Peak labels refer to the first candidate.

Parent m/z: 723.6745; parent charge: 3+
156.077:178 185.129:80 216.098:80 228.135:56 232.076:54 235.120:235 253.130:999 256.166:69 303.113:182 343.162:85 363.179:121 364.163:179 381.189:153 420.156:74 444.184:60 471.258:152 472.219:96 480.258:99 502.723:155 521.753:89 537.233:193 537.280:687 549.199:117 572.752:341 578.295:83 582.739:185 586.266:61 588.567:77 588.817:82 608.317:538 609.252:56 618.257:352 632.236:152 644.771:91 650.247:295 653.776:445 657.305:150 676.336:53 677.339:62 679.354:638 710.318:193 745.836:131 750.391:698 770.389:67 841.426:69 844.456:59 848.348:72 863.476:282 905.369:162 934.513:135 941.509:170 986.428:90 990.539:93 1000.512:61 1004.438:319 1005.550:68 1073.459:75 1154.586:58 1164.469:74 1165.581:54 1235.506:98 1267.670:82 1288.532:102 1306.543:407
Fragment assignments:
156.08	y1
185.13	int. AL
216.10	b2
228.14	int. VQ
232.08	int. C[Carbamidomethyl]A
235.12	y2-H2O
253.13	y2
256.17	int. AAL
303.11	int. C[Carbamidomethyl]AA
363.18	y3-H2O
364.16	y3-NH3
381.19	y3
420.16	b4
480.26	y4
537.28	y5
549.20	b5
586.27	int. PTGVC[Carbamidomethyl]A
608.32	y6
632.24	b6-H2O
650.25	b6
679.35	y7
750.39	y8
848.35	b8
863.48	y9
905.37	b9
934.51	y10
986.43	b10-H2O
1004.44	b10
1005.55	y11
1164.47	b11
1165.58	y12
1235.51	b12
1288.53	b13-H2O
1306.54	b13
Sequence: NTGM[Oxidation]ETPTGVC[Carbamidomethyl]AALAAAGVQPH
Match confidence: confident
Modifications: oxidation on M4 and carbamidomethylation on C11
Elemental formula: C89H145N27O32S2
Error: +1.2 ppm
Cleavages seen: 18 of 21
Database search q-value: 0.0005
Taxon: Homo sapiens

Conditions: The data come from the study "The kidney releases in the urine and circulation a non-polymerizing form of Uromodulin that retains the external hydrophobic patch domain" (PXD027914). The analysed material came from Homo sapiens. Sample conditions: method: Orbitrap Fusion Lumos, trypsin digest, EThcD. The digest was prepared with trypsin. The fragmentation method was HCD.